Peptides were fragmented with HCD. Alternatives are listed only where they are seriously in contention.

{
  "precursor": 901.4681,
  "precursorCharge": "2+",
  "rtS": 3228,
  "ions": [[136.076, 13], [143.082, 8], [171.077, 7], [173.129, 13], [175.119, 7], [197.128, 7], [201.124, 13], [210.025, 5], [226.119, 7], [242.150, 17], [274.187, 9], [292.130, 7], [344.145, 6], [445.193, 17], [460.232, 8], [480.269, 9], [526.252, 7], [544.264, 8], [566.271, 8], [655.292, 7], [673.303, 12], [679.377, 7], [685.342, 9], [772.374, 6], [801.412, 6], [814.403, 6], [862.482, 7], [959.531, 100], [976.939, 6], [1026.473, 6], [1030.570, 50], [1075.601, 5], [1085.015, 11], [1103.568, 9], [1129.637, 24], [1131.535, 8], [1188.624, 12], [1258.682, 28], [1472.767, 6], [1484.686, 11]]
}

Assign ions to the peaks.
y1 +R (175.12), y2 +V (274.19), y7 (862.48), y8 +P (959.53), y8++ (480.27), y9 +A (1030.57), y10 +V (1129.64), y11 +E (1258.68), y12++ +V (679.38), y13 +D (1472.77), y14++ +E (801.41), b2 +SI (201.12), b4 +ED (445.19), b5 +V (544.26), b6 +E (673.30), b7 +V (772.37), b5-H2O (526.25), b6-H2O (655.29), a2 (173.13), int. EDV (344.15), imm Y (136.08)

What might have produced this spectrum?
SIEDVEVAPPKAYEVR, 0.99

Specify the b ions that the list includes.
b2, b4, b5, b6 and b7.